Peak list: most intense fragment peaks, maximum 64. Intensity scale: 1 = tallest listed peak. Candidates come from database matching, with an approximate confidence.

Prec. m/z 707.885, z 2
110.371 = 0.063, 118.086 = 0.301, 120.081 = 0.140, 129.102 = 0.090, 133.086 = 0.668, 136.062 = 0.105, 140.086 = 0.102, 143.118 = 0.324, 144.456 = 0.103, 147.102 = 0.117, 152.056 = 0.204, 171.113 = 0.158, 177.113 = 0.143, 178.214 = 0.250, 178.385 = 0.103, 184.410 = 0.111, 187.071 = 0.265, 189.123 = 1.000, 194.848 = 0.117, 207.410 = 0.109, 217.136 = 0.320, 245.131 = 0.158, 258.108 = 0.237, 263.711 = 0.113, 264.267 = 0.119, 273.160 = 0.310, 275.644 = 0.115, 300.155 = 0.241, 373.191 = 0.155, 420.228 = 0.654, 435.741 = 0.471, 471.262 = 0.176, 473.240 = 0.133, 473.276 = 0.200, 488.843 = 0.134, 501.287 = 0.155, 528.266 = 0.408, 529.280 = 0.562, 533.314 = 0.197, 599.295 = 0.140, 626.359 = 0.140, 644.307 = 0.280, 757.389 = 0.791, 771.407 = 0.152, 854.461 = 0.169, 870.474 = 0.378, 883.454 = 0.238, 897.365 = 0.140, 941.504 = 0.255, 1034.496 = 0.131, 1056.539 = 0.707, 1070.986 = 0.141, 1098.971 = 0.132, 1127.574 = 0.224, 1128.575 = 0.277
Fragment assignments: 118.086: y1 +V, 189.123: y2 +A, 245.131: b2 +ML, 373.191: b3 +Q, 529.280: b5 +GV, 644.307: b6 +D, 757.389: b7 +L, 870.474: b8 +L, 941.504: b9 +A, 1056.539: b10 +D, 1127.574: b11 +A, 171.113: y2-H2O, 217.136: a2, 501.287: a5, 258.108: int ADA, 300.155: int LAD, 1128.575: b11+i
Peptide: MLQGVDLLADAVAV
ID confidence: very high
Could also be: none
PTMs: none | Calculated mass: 1413.7538 Da | Intensity explained: 45% | Bonds covered: 11 of 13 | From protein: 60 kDa heat shock protein, mitochondrial (HSPD1, P10809) | Taxon: Homo sapiens | Neutral mass: 1413.755 Da

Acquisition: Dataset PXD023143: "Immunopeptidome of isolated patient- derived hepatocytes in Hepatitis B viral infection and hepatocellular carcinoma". The sample derives from Homo sapiens. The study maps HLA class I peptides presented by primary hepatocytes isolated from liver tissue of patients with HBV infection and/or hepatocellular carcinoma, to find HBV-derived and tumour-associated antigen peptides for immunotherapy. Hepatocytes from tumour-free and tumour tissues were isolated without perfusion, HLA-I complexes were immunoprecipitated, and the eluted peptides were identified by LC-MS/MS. Sample conditions: extract: HLA-I bound peptides (immunoprecipitation). The workflow contained no protease digestion step. Tandem mass spectra were obtained on Orbitrap Fusion Lumos by means of HCD fragmentation.